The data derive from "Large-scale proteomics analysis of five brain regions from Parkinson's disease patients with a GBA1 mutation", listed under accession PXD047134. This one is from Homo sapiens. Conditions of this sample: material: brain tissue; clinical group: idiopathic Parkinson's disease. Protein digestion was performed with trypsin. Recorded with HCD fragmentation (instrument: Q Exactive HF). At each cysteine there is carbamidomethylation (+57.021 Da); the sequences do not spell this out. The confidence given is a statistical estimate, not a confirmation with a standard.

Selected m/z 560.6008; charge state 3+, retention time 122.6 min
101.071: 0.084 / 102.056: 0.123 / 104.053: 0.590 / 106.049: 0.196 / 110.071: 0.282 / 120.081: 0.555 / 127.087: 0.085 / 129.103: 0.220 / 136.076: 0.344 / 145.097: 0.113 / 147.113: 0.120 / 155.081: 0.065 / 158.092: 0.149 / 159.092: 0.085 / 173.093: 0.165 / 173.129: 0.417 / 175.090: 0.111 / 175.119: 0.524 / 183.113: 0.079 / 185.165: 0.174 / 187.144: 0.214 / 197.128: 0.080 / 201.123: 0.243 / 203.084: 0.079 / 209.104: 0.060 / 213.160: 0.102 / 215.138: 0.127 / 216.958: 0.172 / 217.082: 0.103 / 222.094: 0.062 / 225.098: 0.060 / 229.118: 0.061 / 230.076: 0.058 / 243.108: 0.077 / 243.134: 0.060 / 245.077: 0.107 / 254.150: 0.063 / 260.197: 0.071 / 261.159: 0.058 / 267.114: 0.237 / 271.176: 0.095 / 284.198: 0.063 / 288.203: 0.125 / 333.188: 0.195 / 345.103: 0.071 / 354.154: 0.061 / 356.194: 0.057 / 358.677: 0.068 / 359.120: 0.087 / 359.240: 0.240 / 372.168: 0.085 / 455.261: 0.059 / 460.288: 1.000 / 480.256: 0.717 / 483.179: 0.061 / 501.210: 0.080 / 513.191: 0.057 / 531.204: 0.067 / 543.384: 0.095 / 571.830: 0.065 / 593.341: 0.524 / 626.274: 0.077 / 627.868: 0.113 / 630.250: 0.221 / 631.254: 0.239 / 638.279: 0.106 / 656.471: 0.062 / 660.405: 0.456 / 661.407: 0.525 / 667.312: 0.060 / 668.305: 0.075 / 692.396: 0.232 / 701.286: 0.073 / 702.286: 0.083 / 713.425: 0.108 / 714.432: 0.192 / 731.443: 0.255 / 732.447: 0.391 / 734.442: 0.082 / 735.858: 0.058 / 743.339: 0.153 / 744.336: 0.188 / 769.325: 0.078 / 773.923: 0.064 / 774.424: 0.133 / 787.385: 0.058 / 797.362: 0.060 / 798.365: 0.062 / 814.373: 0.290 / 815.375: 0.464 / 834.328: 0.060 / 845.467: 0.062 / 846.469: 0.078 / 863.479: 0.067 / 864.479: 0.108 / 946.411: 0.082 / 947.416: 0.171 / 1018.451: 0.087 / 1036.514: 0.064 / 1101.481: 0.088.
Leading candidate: DENATLDGGDVLFTGR, probability 99%
Formula: C70H110N20O28; Mass error: +0.4 ppm; Organism: Homo sapiens
Labelled peaks:
* 102.056 = immonium E
* 120.081 = immonium F
* 158.092 = y1-NH3
* 175.119 = y1
* 217.082 = a2
* 230.076 = DGG internal
* 245.077 = b2
* 333.188 = y3
* 345.103 = DGGD internal
* 359.120 = b3
* 480.256 = y4
* 513.191 = b5-H2O
* 531.204 = b5
* 593.341 = y5
* 626.274 = b6-H2O
* 1036.514 = y10